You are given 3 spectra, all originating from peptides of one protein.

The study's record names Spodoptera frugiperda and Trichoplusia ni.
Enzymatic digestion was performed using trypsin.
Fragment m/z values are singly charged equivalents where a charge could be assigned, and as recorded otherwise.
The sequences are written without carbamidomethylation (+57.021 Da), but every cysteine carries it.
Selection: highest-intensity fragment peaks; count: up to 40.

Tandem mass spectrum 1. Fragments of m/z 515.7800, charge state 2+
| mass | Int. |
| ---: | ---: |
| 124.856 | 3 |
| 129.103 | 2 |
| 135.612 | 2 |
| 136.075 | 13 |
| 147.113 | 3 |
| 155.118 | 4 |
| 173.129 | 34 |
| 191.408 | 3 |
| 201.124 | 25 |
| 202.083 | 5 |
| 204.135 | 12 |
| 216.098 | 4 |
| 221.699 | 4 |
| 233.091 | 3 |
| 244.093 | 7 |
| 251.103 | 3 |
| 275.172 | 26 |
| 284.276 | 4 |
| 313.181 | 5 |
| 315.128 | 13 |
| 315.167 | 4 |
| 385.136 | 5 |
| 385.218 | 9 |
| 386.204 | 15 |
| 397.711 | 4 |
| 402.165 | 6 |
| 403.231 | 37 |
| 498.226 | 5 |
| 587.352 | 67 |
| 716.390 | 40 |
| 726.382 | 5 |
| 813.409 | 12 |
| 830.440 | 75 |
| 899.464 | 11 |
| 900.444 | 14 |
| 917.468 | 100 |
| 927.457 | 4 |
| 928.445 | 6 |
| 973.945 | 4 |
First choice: LSNEAIQAGK (0.99)
Marked peaks:
y1-18: 129.103
y1: 147.113
a2: 173.129
b2: 201.124
internal SN: 202.083
y2: 204.135
internal NE-28: 216.098
internal NE: 244.093
y3: 275.172
internal NEA: 315.128
b3: 315.167
y4-18: 385.218
y4-17: 386.204
internal SNEA: 402.165
y4: 403.231
b5-17: 498.226
y6: 587.352
y7: 716.390
y8-17: 813.409
y8: 830.440
y9-18: 899.464
y9-17: 900.444
y9: 917.468

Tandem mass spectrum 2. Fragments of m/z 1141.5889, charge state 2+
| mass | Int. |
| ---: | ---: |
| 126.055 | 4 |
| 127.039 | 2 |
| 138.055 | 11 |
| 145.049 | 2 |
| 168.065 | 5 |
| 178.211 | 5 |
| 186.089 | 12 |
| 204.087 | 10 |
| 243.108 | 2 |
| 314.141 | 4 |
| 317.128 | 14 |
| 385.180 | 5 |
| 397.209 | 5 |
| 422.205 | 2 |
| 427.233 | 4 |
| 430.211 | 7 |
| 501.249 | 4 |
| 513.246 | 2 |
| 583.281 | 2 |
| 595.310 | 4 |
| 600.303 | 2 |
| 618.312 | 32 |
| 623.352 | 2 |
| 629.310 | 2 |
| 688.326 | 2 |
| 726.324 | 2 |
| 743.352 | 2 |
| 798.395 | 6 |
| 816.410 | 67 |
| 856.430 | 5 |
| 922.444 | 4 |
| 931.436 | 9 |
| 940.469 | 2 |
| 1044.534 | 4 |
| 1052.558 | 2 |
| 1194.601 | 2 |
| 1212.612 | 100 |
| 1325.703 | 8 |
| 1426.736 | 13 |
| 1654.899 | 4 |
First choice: ANMIAQNLTIPALDPTPSEASK (0.99)
Marked peaks:
b2: 186.089
internal QN: 243.108
b3: 317.128
internal PALD: 397.209
internal IAQN: 427.233
b4: 430.211
b5: 501.249
internal PALDPT: 595.310
y6-18: 600.303
y6: 618.312
b6: 629.310
b7-17: 726.324
b7: 743.352
y8-18: 798.395
y8: 816.410
b8: 856.430
y9: 931.436
b9-17: 940.469
y10: 1044.534
b10-18: 1052.558
y12-18: 1194.601
y12: 1212.612
y13: 1325.703
y14: 1426.736

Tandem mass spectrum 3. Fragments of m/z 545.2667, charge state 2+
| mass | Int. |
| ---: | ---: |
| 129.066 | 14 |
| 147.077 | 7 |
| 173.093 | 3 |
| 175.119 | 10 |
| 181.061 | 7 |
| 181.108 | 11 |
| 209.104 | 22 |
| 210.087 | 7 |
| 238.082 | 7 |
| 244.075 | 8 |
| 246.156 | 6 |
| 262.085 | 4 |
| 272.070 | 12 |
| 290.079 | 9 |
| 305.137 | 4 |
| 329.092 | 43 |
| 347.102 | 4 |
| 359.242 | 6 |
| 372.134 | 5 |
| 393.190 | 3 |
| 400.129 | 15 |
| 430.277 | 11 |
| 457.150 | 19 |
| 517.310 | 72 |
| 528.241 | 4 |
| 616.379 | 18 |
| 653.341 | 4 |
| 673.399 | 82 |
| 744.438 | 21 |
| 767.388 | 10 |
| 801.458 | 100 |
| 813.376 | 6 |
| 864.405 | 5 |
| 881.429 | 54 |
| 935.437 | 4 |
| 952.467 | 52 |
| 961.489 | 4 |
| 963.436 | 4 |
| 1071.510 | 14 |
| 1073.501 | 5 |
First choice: HANNFIMSR (0.99)
Marked peaks:
y1: 175.119
a2: 181.108
b2: 209.104
b3-18: 305.137
y3: 393.190
y5: 653.341
y6: 767.388
y7-17: 864.405
y7: 881.429
y8-17: 935.437
y8: 952.467

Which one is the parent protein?
Cytochrome b-c1 complex subunit 2, mitochondrial-like (LOC113496410, A0A7E5VSY1, Trichoplusia ni).

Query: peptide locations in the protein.
HANNFIMSR (87-95), ANMIAQNLTIPALDPTPSEASK (222-243), LSNEAIQAGK (351-360).

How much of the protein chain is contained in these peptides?
They cover 41 of 438 residues (9%).